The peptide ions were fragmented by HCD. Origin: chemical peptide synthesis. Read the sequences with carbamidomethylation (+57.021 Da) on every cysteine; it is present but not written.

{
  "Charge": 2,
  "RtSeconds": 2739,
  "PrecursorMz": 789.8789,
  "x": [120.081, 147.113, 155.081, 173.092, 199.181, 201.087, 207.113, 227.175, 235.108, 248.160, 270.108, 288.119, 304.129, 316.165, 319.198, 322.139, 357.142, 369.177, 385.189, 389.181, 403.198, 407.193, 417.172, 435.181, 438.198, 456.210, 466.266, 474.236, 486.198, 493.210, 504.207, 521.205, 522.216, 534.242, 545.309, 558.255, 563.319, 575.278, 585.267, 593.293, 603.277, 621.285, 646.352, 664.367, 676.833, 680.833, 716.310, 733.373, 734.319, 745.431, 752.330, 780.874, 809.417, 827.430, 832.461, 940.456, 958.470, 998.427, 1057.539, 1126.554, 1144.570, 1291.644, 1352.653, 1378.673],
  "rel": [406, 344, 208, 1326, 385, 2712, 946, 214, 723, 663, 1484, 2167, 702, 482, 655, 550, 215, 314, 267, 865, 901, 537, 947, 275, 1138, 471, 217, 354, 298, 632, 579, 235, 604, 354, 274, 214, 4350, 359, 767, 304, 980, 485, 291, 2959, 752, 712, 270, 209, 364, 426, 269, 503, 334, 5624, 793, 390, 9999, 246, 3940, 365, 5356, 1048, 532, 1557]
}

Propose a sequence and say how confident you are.
AESFSVMYTPFATK
ID confidence: 0.99

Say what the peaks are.
147.113 = y1; 248.160 = y2; 319.198 = y3; 466.266 = y4; 563.319 = y5; 664.367 = y6; 827.430 = y7; 958.470 = y8; 1057.539 = y9; 1144.570 = y10; 1291.644 = y11; 1378.673 = y12; 201.087 = b2; 288.119 = b3; 522.216 = b5; 621.285 = b6; 752.330 = b7; 545.309 = y5-H2O; 646.352 = y6-H2O; 809.417 = y7-H2O; 940.456 = y8-H2O; 1126.554 = y10-H2O; 680.833 = y12-H2O^2+; 270.108 = b3-H2O; 504.207 = b5-H2O; 603.277 = b6-H2O; 734.319 = b7-H2O; 998.427 = b9-H2O; 173.092 = a2; 593.293 = a6; 780.874 = precursor-H2O^2+; 207.113 = int(SF-CO); 235.108 = int(SF); 304.129 = int(SFS-H2O); 316.165 = int(PFA); 322.139 = int(SFS); 493.210 = int(MYTP); 120.081 = immonium F

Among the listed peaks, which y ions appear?
y1, y2, y3, y4, y5, y6, y7, y8, y9, y10, y11 and y12.

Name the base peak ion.
The signal at m/z 958.470 is annotated y8: the last 8 residues (MYTPFATK), charge 1+.

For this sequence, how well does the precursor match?
Calc. m/z 789.8791, error -0.2 ppm.